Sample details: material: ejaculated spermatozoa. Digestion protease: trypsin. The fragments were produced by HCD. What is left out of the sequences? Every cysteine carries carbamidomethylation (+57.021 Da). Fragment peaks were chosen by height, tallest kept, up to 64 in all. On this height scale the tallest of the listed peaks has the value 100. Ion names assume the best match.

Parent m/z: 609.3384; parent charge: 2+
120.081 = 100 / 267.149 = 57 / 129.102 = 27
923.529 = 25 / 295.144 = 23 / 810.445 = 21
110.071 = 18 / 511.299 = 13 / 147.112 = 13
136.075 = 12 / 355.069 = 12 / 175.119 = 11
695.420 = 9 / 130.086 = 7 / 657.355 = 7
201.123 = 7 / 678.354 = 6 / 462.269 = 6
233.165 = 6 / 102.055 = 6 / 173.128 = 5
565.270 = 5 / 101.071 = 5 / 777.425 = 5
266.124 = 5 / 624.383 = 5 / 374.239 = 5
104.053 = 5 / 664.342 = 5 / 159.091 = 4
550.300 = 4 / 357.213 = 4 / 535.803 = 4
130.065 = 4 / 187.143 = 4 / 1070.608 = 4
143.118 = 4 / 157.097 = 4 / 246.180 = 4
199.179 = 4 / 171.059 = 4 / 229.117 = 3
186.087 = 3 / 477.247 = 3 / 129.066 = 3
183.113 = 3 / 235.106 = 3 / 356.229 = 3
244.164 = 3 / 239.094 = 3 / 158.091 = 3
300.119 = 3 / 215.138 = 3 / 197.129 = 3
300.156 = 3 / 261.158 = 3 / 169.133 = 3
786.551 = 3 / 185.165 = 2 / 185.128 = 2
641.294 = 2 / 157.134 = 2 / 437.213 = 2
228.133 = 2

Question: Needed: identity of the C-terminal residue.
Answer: Lysine, K.

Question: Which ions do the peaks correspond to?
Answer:
| m/z | ion |
|---|---|
| 147.112 | y1 +K |
| 246.180 | y2 +V |
| 374.239 | y3 +Q |
| 511.299 | y4 +H |
| 624.383 | y5 +L |
| 695.420 | y6 +A |
| 810.445 | y7 +D |
| 923.529 | y8 +L |
| 462.269 | y8²⁺ |
| 535.803 | y9²⁺ +F |
| 295.144 | b2 +FF |
| 129.102 | y1-H2O |
| 130.086 | y1-NH3 |
| 356.229 | y3-H2O |
| 357.213 | y3-NH3 |
| 267.149 | a2 |
| 157.134 | int. AL-CO |
| 185.128 | int. AL |
| 201.123 | int. LD-CO |
| 228.133 | int. QV |
| 229.117 | int. LD |
| 233.165 | int. FL-CO |
| 261.158 | int. FL |
| 266.124 | int. HQ |
| 300.156 | int. LDA |
| 437.213 | int. DALH |
| 101.071 | imm. Q |
| 110.071 | imm. H |
| 120.081 | imm. F |

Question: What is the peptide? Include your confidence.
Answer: FFLDALHQVK (prob. 99%)

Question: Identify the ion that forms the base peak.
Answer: At m/z 120.081: imm. F, corresponding to the immonium ion of phenylalanine.

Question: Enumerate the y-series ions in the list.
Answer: y1, y2, y3, y4, y5, y6, y7, y8 and y9.